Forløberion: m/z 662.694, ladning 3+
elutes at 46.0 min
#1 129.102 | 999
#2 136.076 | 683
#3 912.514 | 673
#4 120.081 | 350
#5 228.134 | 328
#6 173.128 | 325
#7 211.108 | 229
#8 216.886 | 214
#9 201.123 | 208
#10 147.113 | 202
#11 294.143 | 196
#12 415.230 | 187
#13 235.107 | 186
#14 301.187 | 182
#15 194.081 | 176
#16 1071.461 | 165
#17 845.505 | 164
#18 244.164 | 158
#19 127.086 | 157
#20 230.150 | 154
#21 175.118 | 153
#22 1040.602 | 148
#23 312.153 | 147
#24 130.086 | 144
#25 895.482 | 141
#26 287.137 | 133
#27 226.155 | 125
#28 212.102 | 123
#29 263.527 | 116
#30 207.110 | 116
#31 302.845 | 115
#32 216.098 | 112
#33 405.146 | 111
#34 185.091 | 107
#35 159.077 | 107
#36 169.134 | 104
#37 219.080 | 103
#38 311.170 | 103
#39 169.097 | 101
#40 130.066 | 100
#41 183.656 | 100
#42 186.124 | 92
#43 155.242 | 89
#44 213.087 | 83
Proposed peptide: VQTVMSQATKPSSLLNGPK
Confidence: 90%
Molecular formula: C85H148N24O28S; Explained intensity: 43%; Cleavages seen: 7 of 18; Neutral mass: 1985.060 Da
Fragment assignments:
- 129.102: y1-18
- 130.086: y1-17
- 147.113: y1
- 211.108: b2-17
- 226.155: y2-18
- 228.134: b2
- 244.164: y2
- 301.187: y3
- 311.170: b3-18
- 312.153: b3-17
- 415.230: y4
- 895.482: y9-17
- 912.514: y9
- 1040.602: y10

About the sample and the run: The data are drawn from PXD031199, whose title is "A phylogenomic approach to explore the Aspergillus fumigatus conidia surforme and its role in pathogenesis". Conditions of this sample: material: conidial surface peptides (trypsin shaving); medium: potato dextrose agar. Protease for the digest: trypsin. Instrument = Q Exactive HF.